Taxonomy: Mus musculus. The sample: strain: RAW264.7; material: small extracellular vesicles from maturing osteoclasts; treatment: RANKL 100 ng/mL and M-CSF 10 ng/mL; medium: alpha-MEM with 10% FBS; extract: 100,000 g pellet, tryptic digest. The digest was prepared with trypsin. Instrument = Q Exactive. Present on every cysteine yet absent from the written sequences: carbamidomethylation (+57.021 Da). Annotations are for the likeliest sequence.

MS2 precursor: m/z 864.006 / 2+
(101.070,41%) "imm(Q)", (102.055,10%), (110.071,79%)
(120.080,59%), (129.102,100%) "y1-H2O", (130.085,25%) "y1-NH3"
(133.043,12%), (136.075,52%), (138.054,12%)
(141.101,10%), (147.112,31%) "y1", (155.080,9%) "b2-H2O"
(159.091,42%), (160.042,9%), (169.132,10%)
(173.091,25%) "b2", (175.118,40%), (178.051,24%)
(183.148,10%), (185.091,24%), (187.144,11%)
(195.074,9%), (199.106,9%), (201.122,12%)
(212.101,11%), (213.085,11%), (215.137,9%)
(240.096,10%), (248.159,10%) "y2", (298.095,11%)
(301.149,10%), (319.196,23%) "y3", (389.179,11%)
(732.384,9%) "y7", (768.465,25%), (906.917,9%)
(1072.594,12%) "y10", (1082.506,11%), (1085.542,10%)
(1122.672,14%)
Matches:
  TAIGALKLNIGDLQATK, probability 90%
Molecular formula: C76H135N21O24; Calculated mass: 1725.9989 Da; Share of listed intensity explained: 33%; Backbone bonds with an ion: 6 of 16; Source protein: 26S proteasome non-ATPase regulatory subunit 13 (Psmd13, Q9WVJ2); Location: 116-132; Species: Mus musculus; Measured neutral mass: 1725.997 Da